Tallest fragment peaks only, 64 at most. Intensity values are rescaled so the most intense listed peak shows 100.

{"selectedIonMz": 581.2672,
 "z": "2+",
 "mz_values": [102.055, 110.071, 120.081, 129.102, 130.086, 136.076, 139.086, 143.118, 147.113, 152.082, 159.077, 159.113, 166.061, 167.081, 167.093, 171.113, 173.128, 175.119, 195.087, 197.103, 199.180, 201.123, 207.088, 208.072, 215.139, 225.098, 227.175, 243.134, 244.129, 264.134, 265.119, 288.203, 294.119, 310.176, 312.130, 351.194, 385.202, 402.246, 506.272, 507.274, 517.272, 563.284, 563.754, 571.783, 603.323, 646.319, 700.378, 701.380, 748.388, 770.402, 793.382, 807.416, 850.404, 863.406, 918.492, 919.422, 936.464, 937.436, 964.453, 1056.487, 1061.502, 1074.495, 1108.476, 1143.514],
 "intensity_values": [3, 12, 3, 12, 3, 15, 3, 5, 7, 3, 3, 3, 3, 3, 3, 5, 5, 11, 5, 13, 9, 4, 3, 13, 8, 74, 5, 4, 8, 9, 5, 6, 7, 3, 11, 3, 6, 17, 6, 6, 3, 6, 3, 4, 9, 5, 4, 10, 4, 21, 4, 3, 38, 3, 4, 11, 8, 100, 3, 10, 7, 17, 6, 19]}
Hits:
1) SHSGFEDIGGR: 0.99
Calculated monoisotopic mass: 1160.5210 Da; Bond coverage: 8 of 10; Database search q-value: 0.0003; Precursor neutral mass: 1160.520 Da
Annotated peaks:
y1+	175.119
y4+	402.246
y5+	517.272
y6+	646.319
y7+	793.382
y8+	850.404
y9+	937.436
y10+	1074.495
b2+	225.098
b3+	312.130
y9-H2O+	919.422
y10-H2O+	1056.487
b2-H2O+	207.088
b3-H2O+	294.119
a2+	197.103
int. IG-CO	143.118
int. IG	171.113
imm(E)	102.055
imm(H)	110.071
imm(F)	120.081

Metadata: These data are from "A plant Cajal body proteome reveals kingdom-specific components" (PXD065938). The sample was sourced from Nicotiana benthamiana. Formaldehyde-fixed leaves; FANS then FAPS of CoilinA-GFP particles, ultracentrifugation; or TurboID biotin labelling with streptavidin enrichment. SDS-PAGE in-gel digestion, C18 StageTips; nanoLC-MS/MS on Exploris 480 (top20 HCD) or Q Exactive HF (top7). Conditions of this sample: material: leaf nuclear fractions and isolated Cajal bodies; extract: fluorescence-activated sorted nuclei and particles, crosslink reversed; method: label-free, Orbitrap Exploris 480, top20 HCD; pooled peak list. Digestion: trypsin. The peak lists were processed by MaxQuant, which moves fragments of known charge to their 1+ m/z.